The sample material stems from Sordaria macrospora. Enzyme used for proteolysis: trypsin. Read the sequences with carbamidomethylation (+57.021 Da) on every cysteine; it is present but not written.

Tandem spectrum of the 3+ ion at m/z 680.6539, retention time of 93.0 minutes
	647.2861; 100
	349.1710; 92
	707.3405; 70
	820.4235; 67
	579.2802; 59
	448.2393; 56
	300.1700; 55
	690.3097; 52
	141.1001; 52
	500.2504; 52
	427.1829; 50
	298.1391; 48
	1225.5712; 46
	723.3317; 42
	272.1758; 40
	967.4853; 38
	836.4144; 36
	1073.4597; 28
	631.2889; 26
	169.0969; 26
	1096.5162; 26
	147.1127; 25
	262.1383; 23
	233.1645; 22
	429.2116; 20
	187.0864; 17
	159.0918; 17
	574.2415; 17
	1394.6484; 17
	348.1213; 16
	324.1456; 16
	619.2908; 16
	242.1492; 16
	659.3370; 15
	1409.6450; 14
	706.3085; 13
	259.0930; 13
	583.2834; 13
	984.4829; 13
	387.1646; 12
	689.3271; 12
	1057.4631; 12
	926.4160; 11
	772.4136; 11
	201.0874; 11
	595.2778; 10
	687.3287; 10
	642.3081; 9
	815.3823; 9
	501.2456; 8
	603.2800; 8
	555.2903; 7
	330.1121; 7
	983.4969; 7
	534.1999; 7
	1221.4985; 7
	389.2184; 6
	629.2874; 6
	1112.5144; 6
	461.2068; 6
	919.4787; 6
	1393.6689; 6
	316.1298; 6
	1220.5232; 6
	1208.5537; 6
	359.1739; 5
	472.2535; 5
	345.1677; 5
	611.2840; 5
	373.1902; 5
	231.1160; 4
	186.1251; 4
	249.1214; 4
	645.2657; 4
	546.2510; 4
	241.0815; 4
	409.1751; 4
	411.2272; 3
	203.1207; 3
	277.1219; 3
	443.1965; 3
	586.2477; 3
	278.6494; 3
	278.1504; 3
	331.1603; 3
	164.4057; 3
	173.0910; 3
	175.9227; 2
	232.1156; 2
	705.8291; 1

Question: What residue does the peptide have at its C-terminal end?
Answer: K = lysine.

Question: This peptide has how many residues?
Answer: The peptide is 17 residues long.

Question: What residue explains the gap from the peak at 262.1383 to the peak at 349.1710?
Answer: Peak-to-peak difference 87.0327; matches serine (S), residue mass 87.0320.

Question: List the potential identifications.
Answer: LWEAM[Oxidation]PAEEFIQMVSDK (99%)

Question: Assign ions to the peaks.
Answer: {"b(5)": 647.2861, "y(3)": 349.1710, "y(6)": 707.3405, "y(7)": 820.4235, "y(5)": 579.2802, "y(4)": 448.2393, "b(2)": 300.1700, "y(6)-NH3": 690.3097, "b(4)": 500.2504, "internal PAEE": 427.1829, "internal PAE": 298.1391, "y(10)": 1225.5712, "a(2)": 272.1758, "y(8)": 967.4853, "b(9)": 1073.4597, "internal PA": 169.0969, "y(1)": 147.1127, "y(2)": 262.1383, "b(3)": 429.2116, "imm. W": 159.0918, "internal EAM[Oxidation]": 348.1213, "a(5)": 619.2908, "internal IQ": 242.1492, "internal EE": 259.0930, "b(5)-CH4SO": 583.2834, "internal WEA": 387.1646, "y(6)-H2O": 689.3271, "b(8)-H2O": 926.4160, "internal EA": 201.0874, "internal PAEEFI": 687.3287, "b(7)": 815.3823, "internal EAM[Oxidation]-H2O": 330.1121, "internal WEAM[Oxidation]": 534.1999, "internal FIQ": 389.2184, "y(12)": 1393.6689, "internal WE": 316.1298, "b(10)": 1220.5232, "y(10)-NH3": 1208.5537, "internal QMV": 359.1739, "a(4)": 472.2535, "y(6)-H2O^2+": 345.1677, "internal IQM": 373.1902, "internal MV": 231.1160, "internal EE-H2O": 241.0815, "internal MV-CO": 203.1207, "y(3)-H2O": 331.1603, "internal EA-CO": 173.0910}

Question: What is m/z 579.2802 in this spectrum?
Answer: The peak at m/z 579.2802 is the ion y(5), which here means the last 5 residues (MVSDK), charge 1+.

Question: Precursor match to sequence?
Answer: The deviation from the calculated m/z of 680.6533 is +0.9 ppm.

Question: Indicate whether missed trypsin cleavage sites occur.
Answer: None present.

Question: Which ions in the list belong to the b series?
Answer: b2, b3, b4, b5, b7, b9 and b10.